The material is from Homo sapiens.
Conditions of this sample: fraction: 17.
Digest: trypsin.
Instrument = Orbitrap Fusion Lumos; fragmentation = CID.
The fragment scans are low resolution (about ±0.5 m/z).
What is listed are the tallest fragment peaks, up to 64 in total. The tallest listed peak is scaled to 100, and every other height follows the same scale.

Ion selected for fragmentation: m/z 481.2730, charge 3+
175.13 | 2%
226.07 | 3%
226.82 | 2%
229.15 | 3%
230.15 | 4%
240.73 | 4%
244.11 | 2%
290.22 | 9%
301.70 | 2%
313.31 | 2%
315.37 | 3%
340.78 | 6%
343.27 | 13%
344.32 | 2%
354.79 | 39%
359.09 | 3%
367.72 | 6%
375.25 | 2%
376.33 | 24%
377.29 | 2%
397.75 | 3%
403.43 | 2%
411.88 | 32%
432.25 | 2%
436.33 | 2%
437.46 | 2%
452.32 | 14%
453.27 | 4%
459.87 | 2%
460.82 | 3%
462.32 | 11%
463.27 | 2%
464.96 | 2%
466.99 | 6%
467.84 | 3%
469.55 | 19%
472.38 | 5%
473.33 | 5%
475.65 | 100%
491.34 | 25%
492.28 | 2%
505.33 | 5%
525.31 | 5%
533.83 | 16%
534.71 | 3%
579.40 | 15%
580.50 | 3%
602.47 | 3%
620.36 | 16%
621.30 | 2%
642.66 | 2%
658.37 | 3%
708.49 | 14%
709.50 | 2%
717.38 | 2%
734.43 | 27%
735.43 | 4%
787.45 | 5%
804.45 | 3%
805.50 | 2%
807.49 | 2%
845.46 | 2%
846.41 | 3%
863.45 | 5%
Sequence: (+229.16)-LHVENDEK(+229.16)
Assignment confidence: less likely
Measured neutral mass: 1440.797 Da
Ions assigned: precursor-H2O+++ = 475.65; b(4)++ = 354.79; b(5)++ = 411.88; y(4) = 734.43; y(1) = 376.33; b(6)++ = 469.55; b(7)++ = 533.83; y(3) = 620.36; b(3) = 579.40; b(4) = 708.49; a(2) = 452.32; b(1) = 343.27; b(2)-H2O = 462.32; b(3)++ = 290.22; y(4)++ = 367.72; y(2) = 505.33; y(5) = 863.45; b(2)++ = 240.73; y(4) M+1 = 735.43; y(5)-NH3 = 846.41; b(3) M+1 = 580.50; b(5)-H2O = 804.45; a(1) = 315.37; y(5)++ = 432.25; b(4) M+1 = 709.50; b(2)-H2O M+1 = 463.27; y(4)-NH3 = 717.38; y(3) M+1 = 621.30; y(1) M+1 = 377.29